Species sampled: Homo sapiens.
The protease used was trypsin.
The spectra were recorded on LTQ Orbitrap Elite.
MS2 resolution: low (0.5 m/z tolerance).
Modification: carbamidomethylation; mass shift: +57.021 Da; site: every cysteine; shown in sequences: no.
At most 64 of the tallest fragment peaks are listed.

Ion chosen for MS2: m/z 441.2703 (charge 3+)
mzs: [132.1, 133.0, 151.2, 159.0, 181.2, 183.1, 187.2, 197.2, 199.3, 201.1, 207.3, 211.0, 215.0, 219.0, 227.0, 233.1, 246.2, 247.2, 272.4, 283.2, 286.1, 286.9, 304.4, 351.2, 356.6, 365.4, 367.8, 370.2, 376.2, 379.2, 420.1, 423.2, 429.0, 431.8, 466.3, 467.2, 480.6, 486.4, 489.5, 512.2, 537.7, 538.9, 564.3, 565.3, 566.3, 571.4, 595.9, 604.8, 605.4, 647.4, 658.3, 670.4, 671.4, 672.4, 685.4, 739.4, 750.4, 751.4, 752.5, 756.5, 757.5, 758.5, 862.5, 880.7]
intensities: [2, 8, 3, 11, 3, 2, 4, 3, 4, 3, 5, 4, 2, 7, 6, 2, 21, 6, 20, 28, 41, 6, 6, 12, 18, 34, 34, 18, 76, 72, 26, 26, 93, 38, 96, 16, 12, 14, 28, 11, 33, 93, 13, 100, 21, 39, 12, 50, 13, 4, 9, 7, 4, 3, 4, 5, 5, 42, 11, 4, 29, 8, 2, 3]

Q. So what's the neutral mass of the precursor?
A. 1320.789 Da = 3 × (m/z − 1.00728).

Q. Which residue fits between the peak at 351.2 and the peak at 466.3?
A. The gap comes to 115.1. The residue that fits is aspartate (D), residue mass 115.0.

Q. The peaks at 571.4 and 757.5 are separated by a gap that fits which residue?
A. The match is tryptophan (W): gap 186.1, residue mass 186.1.

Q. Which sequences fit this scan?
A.
- LK(+4)VPEWVDTVK(+4) - 99%

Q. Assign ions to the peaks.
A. 151.2 y1, 159.0 imm W, 246.2 b2, 283.2 y5++, 286.1 b5++, 351.2 y3, 370.2 b6-H2O++, 376.2 y6++, 379.2 b6++, 429.0 b7++, 466.3 y4, 467.2 y4 isotope, 486.4 b8++, 489.5 y8++, 538.9 y9++, 565.3 y5, 566.3 y5 isotope, 571.4 b5, 595.9 y10-H2O++, 604.8 y10++, 739.4 b6-H2O, 751.4 y6, 752.5 y6 isotope, 757.5 b6, 758.5 b6 isotope